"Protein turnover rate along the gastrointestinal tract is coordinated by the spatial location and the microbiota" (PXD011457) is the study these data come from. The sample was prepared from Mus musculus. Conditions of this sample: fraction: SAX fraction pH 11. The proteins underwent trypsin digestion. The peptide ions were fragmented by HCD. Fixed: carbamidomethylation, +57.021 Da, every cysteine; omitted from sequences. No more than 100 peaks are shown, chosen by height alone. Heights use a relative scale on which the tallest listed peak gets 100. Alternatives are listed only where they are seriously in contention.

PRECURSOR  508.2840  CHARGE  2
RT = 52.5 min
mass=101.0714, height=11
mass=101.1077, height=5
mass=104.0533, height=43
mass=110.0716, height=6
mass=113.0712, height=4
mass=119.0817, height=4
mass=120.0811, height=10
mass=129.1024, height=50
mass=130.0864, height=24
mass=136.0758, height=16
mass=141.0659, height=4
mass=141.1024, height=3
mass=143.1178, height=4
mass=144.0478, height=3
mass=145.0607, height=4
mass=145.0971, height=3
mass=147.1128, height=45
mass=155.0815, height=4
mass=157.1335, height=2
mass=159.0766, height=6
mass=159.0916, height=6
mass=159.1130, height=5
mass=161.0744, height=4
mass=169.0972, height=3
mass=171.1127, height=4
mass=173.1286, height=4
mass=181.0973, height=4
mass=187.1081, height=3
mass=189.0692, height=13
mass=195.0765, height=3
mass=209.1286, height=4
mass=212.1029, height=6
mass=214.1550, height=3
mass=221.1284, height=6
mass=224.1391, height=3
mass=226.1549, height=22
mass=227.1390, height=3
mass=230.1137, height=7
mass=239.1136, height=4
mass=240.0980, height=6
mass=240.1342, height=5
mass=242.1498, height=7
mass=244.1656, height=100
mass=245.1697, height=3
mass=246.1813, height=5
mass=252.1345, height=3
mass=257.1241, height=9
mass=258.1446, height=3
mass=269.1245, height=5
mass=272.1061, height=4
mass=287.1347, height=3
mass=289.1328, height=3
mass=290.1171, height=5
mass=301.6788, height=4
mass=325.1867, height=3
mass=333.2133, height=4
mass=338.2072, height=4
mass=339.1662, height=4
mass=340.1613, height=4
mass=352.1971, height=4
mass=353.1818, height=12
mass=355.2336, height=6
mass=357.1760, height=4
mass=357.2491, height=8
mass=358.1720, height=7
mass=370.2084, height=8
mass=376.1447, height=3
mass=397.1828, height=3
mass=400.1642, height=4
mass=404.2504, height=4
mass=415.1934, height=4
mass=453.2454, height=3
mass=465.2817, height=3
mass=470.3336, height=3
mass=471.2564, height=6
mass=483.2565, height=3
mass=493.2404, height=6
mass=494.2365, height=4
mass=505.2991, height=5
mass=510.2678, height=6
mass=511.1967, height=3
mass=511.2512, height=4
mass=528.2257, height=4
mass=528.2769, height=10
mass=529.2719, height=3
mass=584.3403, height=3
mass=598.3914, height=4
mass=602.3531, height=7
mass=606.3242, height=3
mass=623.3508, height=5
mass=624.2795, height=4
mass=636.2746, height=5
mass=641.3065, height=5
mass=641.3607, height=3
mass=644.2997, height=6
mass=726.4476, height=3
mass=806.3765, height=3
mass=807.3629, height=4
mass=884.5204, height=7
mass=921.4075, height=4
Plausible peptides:
1. MGTQQLIPK, probability 0.99
Molecular formula: C44H78N12O13S
Precursor mass error: +0.2 ppm
Share of listed intensity explained: 56%
Protein: Rho guanine nucleotide exchange factor 16 (Arhgef16, Q3U5C8)
Protein positions: 85-93
Species: Mus musculus
Residues the ladder does not order: none
Interpreted peaks:
244.17	y(2)
129.10	y(1)-H2O
147.11	y(1)
104.05	immonium M
130.09	y(1)-NH3
226.15	y(2)-H2O
189.07	b(2)
101.07	immonium Q
370.21	QQL internal
357.25	y(3)
358.17	TQQ internal
884.52	y(8)
471.26	TQQL internal
355.23	QLI internal
269.12	GTQ-H2O internal
101.11	immonium K
641.31	b(6)-H2O
290.12	b(3)
161.07	a(2)
340.16	TQQ-H2O internal
415.19	GTQQ internal
528.23	b(5)-H2O
400.16	b(4)-H2O
598.39	y(5)
272.11	b(3)-H2O
245.17	y(2)+i
726.45	y(6)
227.14	y(2)-NH3
287.13	GTQ internal
470.33	y(4)